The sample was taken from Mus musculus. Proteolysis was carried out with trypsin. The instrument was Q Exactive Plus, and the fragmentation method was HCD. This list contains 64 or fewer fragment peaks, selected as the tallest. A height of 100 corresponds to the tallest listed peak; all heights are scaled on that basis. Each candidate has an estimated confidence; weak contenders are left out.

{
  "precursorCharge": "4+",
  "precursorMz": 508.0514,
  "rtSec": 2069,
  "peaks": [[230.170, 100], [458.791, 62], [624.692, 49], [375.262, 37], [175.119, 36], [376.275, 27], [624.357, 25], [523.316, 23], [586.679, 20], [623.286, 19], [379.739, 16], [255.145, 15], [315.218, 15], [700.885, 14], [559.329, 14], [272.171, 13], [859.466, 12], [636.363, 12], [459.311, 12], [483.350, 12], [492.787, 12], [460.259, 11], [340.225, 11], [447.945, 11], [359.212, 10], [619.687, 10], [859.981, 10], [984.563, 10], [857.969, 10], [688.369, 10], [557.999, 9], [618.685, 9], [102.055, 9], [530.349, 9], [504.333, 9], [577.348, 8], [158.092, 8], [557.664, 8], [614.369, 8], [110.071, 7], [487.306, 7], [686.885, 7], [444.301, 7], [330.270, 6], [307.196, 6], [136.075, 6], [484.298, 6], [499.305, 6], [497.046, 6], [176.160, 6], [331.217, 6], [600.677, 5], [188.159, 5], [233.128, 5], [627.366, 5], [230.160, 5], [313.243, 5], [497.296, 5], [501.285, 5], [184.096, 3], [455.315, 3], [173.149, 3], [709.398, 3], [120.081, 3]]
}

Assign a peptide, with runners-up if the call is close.
(+229.16)-ETVEK(+229.16)PEEK(+229.16)PR
Confidence: near certain, 99%

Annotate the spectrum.
y1	175.119
y2	272.171
y3 2+	315.218
y4 2+	379.739
y6	984.563
y6 2+	492.787
y7 3+	447.945
y10 3+	557.664
b1	359.212
b2	460.259
b3	559.329
b4	688.369
b5 2+	523.316
b7 2+	636.363
b8 2+	700.885
b9 3+	586.679
y1-NH3	158.092
y2-NH3	255.145
a1	331.217
imm(E)	102.055
tag ion	230.170
y10 3+ 13C	557.999

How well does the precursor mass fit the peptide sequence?
The mass error is -2.9 ppm, as the calculated m/z is 508.0529.

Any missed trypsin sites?
None were missed.